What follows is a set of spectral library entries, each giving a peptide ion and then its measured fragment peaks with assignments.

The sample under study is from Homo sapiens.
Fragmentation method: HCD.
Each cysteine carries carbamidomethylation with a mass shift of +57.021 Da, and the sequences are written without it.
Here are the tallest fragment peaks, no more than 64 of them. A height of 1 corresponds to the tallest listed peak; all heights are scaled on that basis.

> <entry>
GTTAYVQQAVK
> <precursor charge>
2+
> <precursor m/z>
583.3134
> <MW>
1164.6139
129.102 (0.02) <y(1)-H2O>
130.086 (0.08) <y(1)-NH3>
131.081 (0.04) <a(2)>
136.075 (0.15) <immonium Y>
141.065 (0.04) <b(2)-H2O>
145.097 (0.13) <int. TA-CO>
147.113 (0.17) <y(1)>
155.081 (0.04) <int. TA-H2O>
159.076 (0.08) <b(2)>
173.092 (0.11) <int. TA>
185.092 (0.02)
196.107 (0.03)
214.118 (0.02)
224.102 (0.24)
235.144 (0.03) <int. YV-CO>
242.113 (0.38) <b(3)-H2O>
246.181 (0.09) <y(2)>
255.019 (0.02)
256.002 (0.07)
260.123 (0.03) <b(3)>
263.138 (0.03) <int. YV>
267.145 (0.08)
268.127 (0.02)
274.012 (0.07)
279.019 (0.03)
284.008 (0.20)
285.156 (0.03)
295.138 (0.10)
297.030 (0.04)
311.132 (0.02)
313.150 (0.27) <b(4)-H2O>
314.149 (0.02)
315.039 (0.36)
317.217 (0.12) <y(3)>
318.143 (0.04) <int. TAY-H2O>
331.160 (0.04) <b(4)>
336.154 (0.04) <int. TAY>
418.238 (0.08) <y(7)²⁺>
418.734 (0.03)
428.243 (0.06)
445.275 (0.12) <y(4)>
455.964 (0.03)
458.199 (0.07)
466.225 (0.03) <a(5)>
471.987 (0.14)
476.214 (0.07) <b(5)-H2O>
479.966 (0.03)
494.224 (0.02) <b(5)>
495.273 (0.17) <y(9)-H2O²⁺>
496.992 (0.13)
507.973 (0.06)
520.992 (0.07)
536.792 (0.04)
555.323 (0.08)
556.307 (0.10) <y(5)-NH3>
556.793 (0.03)
565.303 (0.07)
573.335 (0.37) <y(5)>
590.293 (0.11)
672.402 (0.70) <y(6)>
689.360 (0.03)
835.464 (1.00) <y(7)>
906.503 (0.38) <y(8)>
1007.549 (0.17) <y(9)>
//
Probability: 0.99

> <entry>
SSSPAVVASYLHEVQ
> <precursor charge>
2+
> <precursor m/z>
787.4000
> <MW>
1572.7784
110.071 (0.08) <immonium H>
112.194 (0.06)
112.490 (0.05)
116.349 (0.07)
120.081 (0.11)
123.034 (0.06)
129.066 (0.08) <y(1)-H2O>
129.102 (0.52)
130.050 (0.24) <y(1)-NH3>
136.075 (0.18) <immonium Y>
141.102 (0.13) <int. PA-CO>
147.077 (0.81) <y(1)>
157.060 (0.08) <b(2)-H2O>
157.096 (0.08) <int. SP-CO>
169.097 (0.75) <int. PA>
176.107 (0.11)
177.016 (0.08)
185.094 (0.11) <int. SP>
199.181 (0.45)
217.084 (0.10)
222.835 (0.09)
226.018 (0.08)
227.176 (0.37)
238.119 (0.55) <int. SPA-H2O>
244.092 (0.17) <b(3)-H2O>
256.130 (0.20) <int. SPA>
268.165 (0.69) <int. PAV>
325.152 (0.18)
339.240 (0.11)
355.198 (0.20) <int. SPAV>
367.233 (0.17) <int. PAVV>
424.215 (0.16)
430.197 (0.19) <b(5)>
440.093 (0.10)
493.243 (0.20)
494.236 (0.11) <y(4)-H2O>
506.347 (0.15)
511.256 (0.21) <b(6)-H2O>
512.247 (0.75) <y(4)>
573.071 (0.12)
592.310 (0.19)
625.335 (0.18) <y(5)>
691.521 (0.12)
729.361 (0.15)
800.392 (0.25)
875.430 (0.74) <y(7)>
899.473 (0.23)
946.471 (1.00) <y(8)>
969.467 (0.15)
1045.533 (0.80) <y(9)>
1144.606 (0.17) <y(10)>
1145.606 (0.21) <y(10)+i>
1286.336 (0.15)
1427.714 (0.17) <b(14)>
//
Probability: 0.99

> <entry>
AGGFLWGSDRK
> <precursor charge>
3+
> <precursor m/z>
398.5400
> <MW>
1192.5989
120.081 (0.59) <immonium F>
129.066 (0.23) <b(2)>
129.102 (0.04) <y(1)-H2O>
130.065 (0.08)
130.086 (0.01) <y(1)-NH3>
132.081 (0.06)
141.067 (0.02)
141.102 (0.06)
143.118 (0.02)
147.113 (0.03) <y(1)>
158.060 (0.05)
159.092 (0.32) <immonium W>
175.119 (0.07)
177.103 (0.16) <int. GF-CO>
186.088 (0.04) <b(3)>
187.087 (0.07)
199.073 (0.04)
199.180 (0.08)
205.098 (0.14) <int. GF>
217.098 (0.06)
227.176 (0.03)
233.165 (0.05) <int. FL-CO>
234.124 (0.03)
244.109 (0.01) <int. WG>
261.160 (0.02) <int. FL>
262.119 (0.41) <int. GGF>
272.176 (0.08) <int. LW-CO>
273.160 (0.05)
300.171 (0.08) <int. LW>
303.214 (0.25) <y(2)>
305.160 (0.09) <a(4)>
318.181 (0.09) <int. GFL>
330.182 (0.01)
333.156 (0.04) <b(4)>
347.208 (0.14)
374.692 (0.01) <y(6)²⁺>
375.203 (0.12) <int. GGFL>
377.178 (0.03)
401.221 (0.03)
402.219 (0.01)
403.177 (0.03)
416.191 (0.04) <int. GSDR>
418.244 (0.07) <y(3)>
431.234 (0.01) <y(7)²⁺>
434.200 (0.23)
446.169 (0.02) <int. WGSD>
446.240 (0.01) <b(5)>
488.265 (0.03)
504.263 (0.03) <int. GFLW>
505.273 (0.13) <y(4)>
516.263 (0.04)
517.277 (0.03)
533.286 (0.05)
544.283 (0.08) <y(5)-H2O>
561.282 (0.07)
562.295 (1.00) <y(5)>
570.363 (0.10)
574.296 (0.03)
620.280 (0.12)
730.365 (0.04) <y(6)-H2O>
733.366 (0.03)
748.375 (0.59) <y(6)>
861.455 (0.08) <y(7)>
862.469 (0.04)
//
Probability: 0.99

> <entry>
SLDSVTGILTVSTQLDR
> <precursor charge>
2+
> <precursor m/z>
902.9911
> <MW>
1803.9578
110.072 (0.16)
120.082 (0.10)
129.103 (0.09)
130.087 (0.12)
147.114 (0.14)
159.114 (0.07) <int. SV-CO>
173.130 (0.60) <a(2)>
175.120 (0.54) <y(1)>
183.114 (0.07) <b(2)-H2O>
185.057 (0.08) <int. DS-H2O>
187.109 (0.07) <int. SV>
201.125 (0.40) <b(2)>
203.068 (0.15) <int. DS>
212.104 (0.12)
215.141 (0.08) <int. LT>
227.177 (0.18) <int. IL>
229.120 (0.09) <int. LD>
245.133 (0.09)
252.111 (0.10)
253.119 (0.10)
255.172 (0.13)
260.199 (0.08)
264.136 (0.08)
284.127 (0.09)
290.147 (0.10) <y(2)>
298.142 (0.10) <b(3)-H2O>
309.158 (0.11)
316.152 (0.24) <b(3)>
327.169 (0.14)
343.164 (0.10)
345.105 (0.09)
350.138 (0.12)
353.149 (0.10)
367.164 (0.16)
370.200 (0.13)
373.283 (0.08)
385.175 (0.24) <b(4)-H2O>
403.187 (0.10) <b(4)>
403.231 (0.10) <y(3)>
440.253 (0.15)
456.253 (0.09)
466.234 (0.15)
484.244 (0.12) <b(5)-H2O>
504.325 (0.11)
531.293 (0.12) <y(4)>
551.260 (0.13)
606.294 (0.07)
617.411 (0.09)
624.302 (0.14)
632.342 (0.28) <y(5)>
642.316 (0.09) <b(7)-H2O>
664.350 (0.07)
667.288 (0.07)
719.374 (1.00) <y(6)>
779.370 (0.14)
818.442 (0.41) <y(7)>
878.442 (0.18)
919.491 (0.79) <y(8)>
961.507 (0.11)
1014.565 (0.10) <y(9)-H2O>
1032.576 (0.92) <y(9)>
1145.660 (0.13) <y(10)>
1202.685 (0.29) <y(11)>
1303.731 (0.33) <y(12)>
//
Probability: 0.99

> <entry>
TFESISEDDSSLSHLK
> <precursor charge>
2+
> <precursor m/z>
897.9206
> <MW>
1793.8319
120.081 (0.08) <immonium F>
147.112 (0.04) <y(1)>
173.127 (0.02)
199.070 (0.03) <int. ES-H2O>
217.081 (0.03) <int. ES>
221.107 (0.03)
221.128 (0.66) <a(2)>
243.108 (0.02)
249.097 (0.02)
249.123 (0.53) <b(2)>
260.196 (0.03) <y(2)>
277.116 (0.10) <int. FE>
284.158 (0.02)
312.153 (0.05)
318.143 (0.02)
346.138 (0.02) <int. FES-H2O>
360.153 (0.03) <b(3)-H2O>
364.150 (0.04) <int. FES>
378.165 (0.19) <b(3)>
397.253 (0.07) <y(3)>
413.216 (0.03)
416.282 (0.02)
429.173 (0.02)
431.227 (0.03)
447.135 (0.02) <int. SEDD>
447.187 (0.29) <b(4)-H2O>
465.195 (0.20) <b(4)>
484.286 (0.14) <y(4)>
532.273 (0.06)
533.267 (0.02)
542.260 (0.06)
550.287 (0.06)
552.294 (0.02)
560.273 (0.12) <b(5)-H2O>
597.365 (0.03) <y(5)>
609.280 (0.02) <y(11)²⁺>
609.786 (0.02) <y(11)²⁺+i>
666.326 (0.03)
666.514 (0.02)
684.404 (0.03) <y(6)>
764.860 (0.02) <y(14)-H2O²⁺>
765.355 (0.03) <y(14)-NH3²⁺>
771.439 (0.13) <y(7)>
773.865 (0.12) <y(14)²⁺>
778.345 (0.06)
886.459 (0.15) <y(8)>
888.916 (0.04) <precursor-H2O²⁺>
889.403 (0.03) <precursor-NH3²⁺>
922.440 (0.02)
1001.486 (0.24) <y(9)>
1071.449 (0.03)
1072.477 (0.02)
1112.530 (0.02) <y(10)-H2O>
1130.524 (0.19) <y(10)>
1199.553 (0.10) <y(11)-H2O>
1200.531 (0.02) <y(11)-NH3>
1217.561 (1.00) <y(11)>
1330.632 (0.18) <y(12)>
1400.658 (0.02) <y(13)-NH3>
1417.675 (0.26) <y(13)>
1419.651 (0.02)
1546.725 (0.16) <y(14)>
1690.584 (0.02)
1722.820 (0.02)
//
Probability: 0.99

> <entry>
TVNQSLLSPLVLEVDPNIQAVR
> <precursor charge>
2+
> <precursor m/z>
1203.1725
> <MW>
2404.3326
101.071 (0.01) <immonium Q>
129.102 (0.01)
132.076 (0.04)
173.128 (0.06) <a(2)>
175.118 (0.06) <y(1)>
201.123 (0.06) <b(2)>
211.143 (0.02) <int. PL>
212.102 (0.03) <int. PN>
214.118 (0.02) <int. VN>
216.097 (0.02) <int. QS>
226.081 (0.02)
243.108 (0.12) <int. NQ>
274.187 (0.01) <y(2)>
284.161 (0.02)
295.103 (0.02)
296.196 (0.01) <int. SLL-H2O>
297.154 (0.01) <b(3)-H2O>
298.177 (0.02) <int. LSP>
310.212 (0.02) <int. PLV>
312.130 (0.06) <int. NQS-H2O>
313.113 (0.01)
314.208 (0.01) <int. SLL>
315.165 (0.02) <b(3)>
325.186 (0.02) <int. PNI>
329.181 (0.01) <int. QSL>
330.140 (0.05) <int. NQS>
332.193 (0.02)
342.176 (0.02) <int. VNQ>
345.222 (0.02) <y(3)>
383.228 (0.03)
397.242 (0.02) <int. SPLV>
408.185 (0.02)
425.214 (0.06) <b(4)-H2O>
426.196 (0.02) <b(4)-NH3>
443.224 (0.04) <b(4)>
473.282 (0.02) <y(4)>
494.235 (0.01)
495.222 (0.02)
507.254 (0.02)
512.246 (0.03) <b(5)-H2O>
524.281 (0.02) <int. PNIQA>
526.260 (0.01)
530.255 (0.03) <b(5)>
539.282 (0.02)
552.336 (0.01) <int. PLVLE>
586.370 (0.02) <y(5)>
598.321 (0.01)
607.322 (0.03)
625.329 (0.03) <b(6)-H2O>
643.337 (0.02) <b(6)>
766.435 (0.02)
780.433 (0.03) <y(7)-NH3>
797.462 (1.00) <y(7)>
825.438 (0.01) <b(8)-H2O>
912.490 (0.05) <y(8)>
992.019 (0.01)
1011.555 (0.04) <y(9)>
1140.600 (0.05) <y(10)>
1144.522 (0.01)
1253.685 (0.06) <y(11)>
1352.745 (0.02) <y(12)>
1562.886 (0.10) <y(14)>
1649.922 (0.04) <y(15)>
1762.992 (0.03) <y(16)>
//
Probability: 0.99